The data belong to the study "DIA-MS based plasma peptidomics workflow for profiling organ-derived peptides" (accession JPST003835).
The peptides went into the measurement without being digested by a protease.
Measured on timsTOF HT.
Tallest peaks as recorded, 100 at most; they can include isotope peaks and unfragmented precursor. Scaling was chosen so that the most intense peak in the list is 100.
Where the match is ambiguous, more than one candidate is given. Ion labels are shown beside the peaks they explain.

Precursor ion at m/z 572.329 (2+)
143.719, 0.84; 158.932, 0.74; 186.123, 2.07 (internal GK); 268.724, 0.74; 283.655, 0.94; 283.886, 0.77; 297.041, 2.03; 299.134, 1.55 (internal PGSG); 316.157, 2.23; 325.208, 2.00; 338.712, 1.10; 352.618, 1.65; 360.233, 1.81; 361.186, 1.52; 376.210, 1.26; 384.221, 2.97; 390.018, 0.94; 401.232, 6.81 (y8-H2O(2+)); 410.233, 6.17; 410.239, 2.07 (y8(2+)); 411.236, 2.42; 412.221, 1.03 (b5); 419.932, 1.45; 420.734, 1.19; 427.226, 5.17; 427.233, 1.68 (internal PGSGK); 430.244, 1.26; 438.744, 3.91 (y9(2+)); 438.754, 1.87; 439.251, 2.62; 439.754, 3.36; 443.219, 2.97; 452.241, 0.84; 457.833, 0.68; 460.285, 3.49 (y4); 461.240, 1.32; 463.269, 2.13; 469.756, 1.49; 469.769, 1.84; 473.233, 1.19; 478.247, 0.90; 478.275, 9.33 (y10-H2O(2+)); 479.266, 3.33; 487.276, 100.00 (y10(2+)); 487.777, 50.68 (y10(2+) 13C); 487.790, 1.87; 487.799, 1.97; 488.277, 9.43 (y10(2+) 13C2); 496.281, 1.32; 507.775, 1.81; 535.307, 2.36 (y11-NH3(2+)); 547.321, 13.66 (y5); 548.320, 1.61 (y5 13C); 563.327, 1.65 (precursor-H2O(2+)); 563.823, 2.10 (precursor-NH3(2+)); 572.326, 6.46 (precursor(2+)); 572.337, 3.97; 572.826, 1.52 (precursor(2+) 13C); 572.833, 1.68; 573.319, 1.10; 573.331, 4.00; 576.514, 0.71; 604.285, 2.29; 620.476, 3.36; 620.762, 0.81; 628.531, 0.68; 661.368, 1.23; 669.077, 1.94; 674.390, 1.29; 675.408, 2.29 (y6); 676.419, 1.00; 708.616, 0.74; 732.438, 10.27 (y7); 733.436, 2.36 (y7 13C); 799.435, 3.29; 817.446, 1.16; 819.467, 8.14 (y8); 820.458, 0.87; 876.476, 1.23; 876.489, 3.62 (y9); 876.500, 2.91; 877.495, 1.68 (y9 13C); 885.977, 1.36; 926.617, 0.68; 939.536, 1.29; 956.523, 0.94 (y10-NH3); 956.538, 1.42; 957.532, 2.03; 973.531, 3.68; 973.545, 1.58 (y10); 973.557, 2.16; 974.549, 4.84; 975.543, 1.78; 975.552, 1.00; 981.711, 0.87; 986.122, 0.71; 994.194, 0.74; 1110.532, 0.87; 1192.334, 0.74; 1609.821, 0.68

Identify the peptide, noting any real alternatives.
GLPGSGKSTLAR - very high

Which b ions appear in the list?
b5.

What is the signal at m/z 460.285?
The ion y4 accounts for m/z 460.285: the last 4 residues (TLAR), charge 1+.